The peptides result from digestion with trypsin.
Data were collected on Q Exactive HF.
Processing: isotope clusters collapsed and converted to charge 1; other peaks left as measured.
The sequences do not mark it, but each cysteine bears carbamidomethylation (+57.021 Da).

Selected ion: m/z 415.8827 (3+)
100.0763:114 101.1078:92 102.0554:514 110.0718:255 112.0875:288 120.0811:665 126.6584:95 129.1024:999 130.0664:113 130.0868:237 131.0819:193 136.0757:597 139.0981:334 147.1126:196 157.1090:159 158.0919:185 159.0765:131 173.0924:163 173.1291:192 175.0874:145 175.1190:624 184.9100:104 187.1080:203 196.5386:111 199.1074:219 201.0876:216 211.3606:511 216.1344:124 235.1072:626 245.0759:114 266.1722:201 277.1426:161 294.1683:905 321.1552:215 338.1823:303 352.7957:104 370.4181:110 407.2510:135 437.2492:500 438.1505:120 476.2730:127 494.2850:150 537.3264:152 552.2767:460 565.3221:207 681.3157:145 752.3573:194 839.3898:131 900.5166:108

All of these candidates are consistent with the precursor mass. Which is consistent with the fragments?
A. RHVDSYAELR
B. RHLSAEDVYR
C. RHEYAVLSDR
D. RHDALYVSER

RHLSAEDVYR, candidate B. The counts of b and y ions that match are 2 for A, 11 for B, 2 for C and 2 for D.

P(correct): 0.99
Ion assignments:
175.1190: y1
338.1823: y2
437.2492: y3
552.2767: y4
681.3157: y5
752.3573: y6
839.3898: y7
294.1683: b2
407.2510: b3
494.2850: b4
565.3221: b5
157.1090: y1-18
158.0919: y1-17
321.1552: y2-17
277.1426: b2-17
476.2730: b4-18
266.1722: a2
537.3264: a5
131.0819: internal SA-28
159.0765: internal SA
173.0924: internal AE-28
201.0876: internal AE
245.0759: internal ED
102.0554: imm. E
110.0718: imm. H
112.0875: imm. R-17
136.0757: imm. Y